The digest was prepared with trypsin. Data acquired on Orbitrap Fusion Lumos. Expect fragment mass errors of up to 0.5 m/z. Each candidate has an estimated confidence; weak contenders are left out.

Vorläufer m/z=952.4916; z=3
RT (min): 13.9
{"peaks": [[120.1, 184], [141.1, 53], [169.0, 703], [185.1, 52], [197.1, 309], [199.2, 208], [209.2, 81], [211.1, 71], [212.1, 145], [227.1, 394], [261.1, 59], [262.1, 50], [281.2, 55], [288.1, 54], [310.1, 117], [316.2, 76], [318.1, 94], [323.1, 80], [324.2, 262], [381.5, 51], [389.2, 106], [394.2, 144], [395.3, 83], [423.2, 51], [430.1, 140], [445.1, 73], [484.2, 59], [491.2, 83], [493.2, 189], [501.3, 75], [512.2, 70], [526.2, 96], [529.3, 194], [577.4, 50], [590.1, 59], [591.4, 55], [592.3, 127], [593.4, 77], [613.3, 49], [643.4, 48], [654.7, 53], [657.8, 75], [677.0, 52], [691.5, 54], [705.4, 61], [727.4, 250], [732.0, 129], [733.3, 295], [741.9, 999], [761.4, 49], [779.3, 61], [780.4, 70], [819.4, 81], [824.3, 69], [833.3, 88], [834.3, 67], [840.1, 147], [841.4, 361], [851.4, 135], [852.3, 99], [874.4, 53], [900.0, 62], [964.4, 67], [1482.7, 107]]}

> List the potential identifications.
  AHNAVVTSAIFAPNPSLM[Oxidation]LSLDVQSEK, 99%

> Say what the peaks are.
493.2 b5, 120.1 imm. F, 394.2 b4, 851.4 b9, 732.0 y13++, 592.3 b6, 833.3 b9-H2O, 491.2 y4, 209.2 b2, 323.1 b3, 964.4 b10, 705.4 y6

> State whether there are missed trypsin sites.
No missed sites.

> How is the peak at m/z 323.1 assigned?
The ion at m/z 323.1 is b3, corresponding to the first 3 residues (AHN), charge 1+.